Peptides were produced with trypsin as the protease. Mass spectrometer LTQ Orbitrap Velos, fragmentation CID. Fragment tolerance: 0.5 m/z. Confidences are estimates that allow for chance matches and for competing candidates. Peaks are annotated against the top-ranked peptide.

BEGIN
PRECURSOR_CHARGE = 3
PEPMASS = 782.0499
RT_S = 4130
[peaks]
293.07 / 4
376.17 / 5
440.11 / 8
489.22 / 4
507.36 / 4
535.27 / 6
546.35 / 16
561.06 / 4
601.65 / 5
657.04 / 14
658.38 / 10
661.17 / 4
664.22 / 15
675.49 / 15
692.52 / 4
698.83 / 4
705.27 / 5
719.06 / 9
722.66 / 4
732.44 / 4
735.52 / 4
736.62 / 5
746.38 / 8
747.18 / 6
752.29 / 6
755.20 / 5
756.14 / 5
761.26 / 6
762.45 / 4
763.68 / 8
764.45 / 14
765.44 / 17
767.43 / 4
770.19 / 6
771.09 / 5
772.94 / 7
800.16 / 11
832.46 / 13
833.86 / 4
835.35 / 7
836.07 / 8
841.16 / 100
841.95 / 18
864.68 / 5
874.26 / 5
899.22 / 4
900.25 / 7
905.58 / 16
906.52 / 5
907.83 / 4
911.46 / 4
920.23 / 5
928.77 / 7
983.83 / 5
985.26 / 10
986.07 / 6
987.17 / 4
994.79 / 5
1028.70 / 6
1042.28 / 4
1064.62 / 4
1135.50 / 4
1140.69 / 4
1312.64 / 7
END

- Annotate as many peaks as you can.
  y3 +SNR at 376.17 | y4 +I at 489.22 | y5 +G at 546.35 | y7 +AE at 746.38 | y15^2+ at 719.06 | y17^2+ +PF at 841.16 | y18^2+ +E at 905.58 | b4 at 535.27 | b5 +E at 664.22 | b6 +P at 761.26 | b14^2+ at 764.45 | b15^2+ +A at 800.16 | b19^2+ at 985.26 | b20^2+ +S at 1028.70 | y6-NH3 or y19^3+ at 658.38 | y6 or y14^2+ at 675.49 | b6 iso1 at 762.45

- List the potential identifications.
  (-17.03)-QIFYEPFSPVHAAGAAEGISNR
Est. probability: 99%
Competing matches: -

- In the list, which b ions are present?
  b4, b5, b6, b14, b15, b19 and b20.

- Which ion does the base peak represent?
  You are looking at y17^2+ at m/z 841.16, which corresponds to the last 17 residues (PFSPVHAAGAAEGISNR), charge 2+.

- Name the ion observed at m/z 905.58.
  The peak at m/z 905.58 is the ion y18^2+, which here means the last 18 residues (EPFSPVHAAGAAEGISNR), charge 2+.

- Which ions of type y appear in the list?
  y3, y4, y5, y7, y15, y17 and y18.